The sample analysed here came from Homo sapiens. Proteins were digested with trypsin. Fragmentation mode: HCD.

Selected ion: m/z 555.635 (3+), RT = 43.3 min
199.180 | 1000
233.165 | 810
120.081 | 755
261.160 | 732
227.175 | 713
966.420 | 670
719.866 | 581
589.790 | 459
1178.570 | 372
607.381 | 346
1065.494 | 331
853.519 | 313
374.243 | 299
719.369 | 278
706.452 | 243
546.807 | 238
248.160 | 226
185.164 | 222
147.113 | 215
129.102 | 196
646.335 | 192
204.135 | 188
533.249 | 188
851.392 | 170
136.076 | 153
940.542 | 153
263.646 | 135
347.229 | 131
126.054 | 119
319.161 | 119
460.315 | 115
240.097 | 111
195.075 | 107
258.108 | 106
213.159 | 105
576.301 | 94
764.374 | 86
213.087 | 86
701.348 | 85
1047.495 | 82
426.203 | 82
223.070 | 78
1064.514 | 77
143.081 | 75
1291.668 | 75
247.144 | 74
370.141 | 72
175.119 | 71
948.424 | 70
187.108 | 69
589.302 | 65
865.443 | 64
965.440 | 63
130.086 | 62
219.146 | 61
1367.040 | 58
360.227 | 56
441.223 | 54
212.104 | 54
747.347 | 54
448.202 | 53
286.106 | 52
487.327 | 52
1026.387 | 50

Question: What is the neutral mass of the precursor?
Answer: 1663.883 Da = 3 × (m/z − 1.00728).

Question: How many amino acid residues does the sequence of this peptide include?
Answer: 15 residues in total.

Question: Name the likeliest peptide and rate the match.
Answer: ILFILVDSGMKEN(deam)GK (prob. 99%)

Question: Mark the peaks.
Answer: a2+ (199.180); internal-LF-CO (233.165); imm F (120.081); internal-LF (261.160); b2+ (227.175); y9+ (966.420); y13++ (719.866); y11++ (589.790); y11+ (1178.570); y10+ (1065.494); b3+ (374.243); internal-LV-CO (185.164); y1+ (147.113); y1-H2O+ (129.102); y12++ (646.335); y2+ (204.135); y10++ (533.249); y8+ (851.392); b9-H2O+ (940.542); y3+ (319.161); internal-LV (213.159); y5+ (576.301); y8++ (426.203); y12+ (1291.668); y9-H2O+ (948.424); y2-NH3+ (187.108); y1-NH3+ (130.086); y4+ (448.202); b4+ (487.327)

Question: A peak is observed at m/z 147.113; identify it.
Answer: The ion y1+ accounts for m/z 147.113: the last residue (K), charge 1+.

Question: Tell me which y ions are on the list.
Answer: y1, y2, y3, y4, y5, y8, y9, y10, y11, y12 and y13.

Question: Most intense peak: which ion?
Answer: You are looking at a2+ at m/z 199.180, which corresponds to the first 2 residues (IL), charge 1+, minus CO.